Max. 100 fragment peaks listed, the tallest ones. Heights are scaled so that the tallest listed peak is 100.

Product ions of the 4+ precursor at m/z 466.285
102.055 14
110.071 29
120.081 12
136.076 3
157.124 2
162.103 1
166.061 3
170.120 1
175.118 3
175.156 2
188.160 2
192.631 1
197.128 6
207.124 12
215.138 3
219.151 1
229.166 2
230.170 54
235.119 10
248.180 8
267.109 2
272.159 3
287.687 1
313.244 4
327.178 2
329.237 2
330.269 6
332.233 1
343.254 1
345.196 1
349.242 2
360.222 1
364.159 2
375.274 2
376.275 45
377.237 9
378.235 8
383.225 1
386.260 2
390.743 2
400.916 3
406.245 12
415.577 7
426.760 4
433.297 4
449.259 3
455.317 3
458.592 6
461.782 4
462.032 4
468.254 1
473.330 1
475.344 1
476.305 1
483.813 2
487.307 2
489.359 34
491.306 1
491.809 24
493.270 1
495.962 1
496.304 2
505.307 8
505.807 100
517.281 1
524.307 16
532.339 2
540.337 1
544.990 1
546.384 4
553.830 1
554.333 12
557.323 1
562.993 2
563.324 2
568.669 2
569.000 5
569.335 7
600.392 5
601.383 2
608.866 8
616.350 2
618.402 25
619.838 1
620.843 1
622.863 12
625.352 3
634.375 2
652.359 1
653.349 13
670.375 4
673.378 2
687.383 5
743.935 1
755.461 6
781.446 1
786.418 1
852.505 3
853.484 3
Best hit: [TMT6plex]-FFEK[TMT6plex]PHEIK[TMT6plex] (prob. 99%)
Mods: a TMT 6/10/11-plex tag on the N-terminus, a TMT 6/10/11-plex tag on K4 and a TMT 6/10/11-plex tag on K9
Source protein: TBC1 domain family member 8B (TBC1D8B, F1NGZ2)
Protein positions: 1101-1109
Protein's organism: Gallus gallus
Measured neutral mass: 1861.111 Da
Order taken from the database: none
What each peak is: immonium E at 102.055, immonium H at 110.071, immonium F at 120.081, internal PH-CO at 207.124, whole tag at 230.170, internal PH at 235.119, internal HE at 267.109, a_1 at 349.242, internal PHE at 364.159, y_1 at 376.275, b_1 at 377.237, y_4++ at 378.235, b_6+++ at 415.577, y_5++ at 426.760, internal K[TMT6plex]P at 455.317, b_7+++ at 458.592, prec-H2O++++ at 461.782, prec-NH3++++ at 462.032, internal EK[TMT6plex] at 487.307, y_2 at 489.359, y_8+++ at 495.962, b_4++ at 505.807, b_2 at 524.307, b_5++ at 554.333, y_3-H2O at 600.392, y_3 at 618.402, b_6++ at 622.863, a_3 at 625.352, internal FEK[TMT6plex] at 634.375, b_3 at 653.349, b_7++ at 687.383, y_4 at 755.461, y_5 at 852.505

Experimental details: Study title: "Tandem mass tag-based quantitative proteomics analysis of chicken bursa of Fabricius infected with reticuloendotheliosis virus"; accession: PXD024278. The sample was taken from Gallus gallus. Experimental condition: strain: specific-pathogen-free chicken; material: bursa of Fabricius; fraction: 8. Digestion of the proteins employed trypsin. How were the spectra acquired? On Q Exactive Plus, using HCD.